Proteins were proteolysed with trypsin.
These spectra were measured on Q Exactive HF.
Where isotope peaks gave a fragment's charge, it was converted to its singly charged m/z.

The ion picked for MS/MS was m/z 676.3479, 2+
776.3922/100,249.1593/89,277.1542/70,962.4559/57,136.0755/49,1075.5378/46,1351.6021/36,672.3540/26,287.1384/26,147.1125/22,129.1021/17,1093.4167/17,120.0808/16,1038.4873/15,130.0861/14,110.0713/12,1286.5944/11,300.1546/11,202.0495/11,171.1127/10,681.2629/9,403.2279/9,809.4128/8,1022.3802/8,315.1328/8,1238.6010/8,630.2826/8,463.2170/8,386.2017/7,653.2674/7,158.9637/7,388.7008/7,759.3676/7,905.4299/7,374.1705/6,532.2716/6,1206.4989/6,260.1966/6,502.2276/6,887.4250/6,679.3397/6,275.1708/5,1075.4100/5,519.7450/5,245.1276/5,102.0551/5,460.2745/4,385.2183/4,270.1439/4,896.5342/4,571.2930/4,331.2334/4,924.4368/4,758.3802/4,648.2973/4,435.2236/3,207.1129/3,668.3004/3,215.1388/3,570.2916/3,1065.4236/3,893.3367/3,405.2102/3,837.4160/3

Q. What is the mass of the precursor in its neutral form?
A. The m/z less the proton mass (1.00728), all multiplied by 2, is 1350.681 Da.

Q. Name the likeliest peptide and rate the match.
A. IYIGEPFEQQK (0.99)

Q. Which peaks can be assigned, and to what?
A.
102.0551 imm. E
120.0808 imm. F
129.1021 y_1-H2O
130.0861 y_1-NH3
136.0755 imm. Y
147.1125 y_1
171.1127 internal-IG
245.1276 internal-PF
249.1593 a_2
275.1708 y_2
277.1542 b_2
300.1546 internal-IGE
374.1705 internal-EPF
385.2183 y_3-H2O
386.2017 y_3-NH3
388.7008 y_6(2+)
403.2279 y_3
463.2170 internal-YIGE
502.2276 internal-PFEQ
532.2716 y_4
630.2826 internal-PFEQQ
679.3397 y_5
758.3802 y_6-H2O
759.3676 y_6-NH3
776.3922 y_6
887.4250 y_7-H2O
905.4299 y_7
962.4559 y_8
1075.5378 y_9
1238.6010 y_10

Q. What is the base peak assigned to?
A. The m/z 776.3922 peak is y_6, meaning the last 6 residues (PFEQQK), charge 1+.

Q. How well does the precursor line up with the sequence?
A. The error is -0.5 ppm, given a calculated m/z of 676.3483.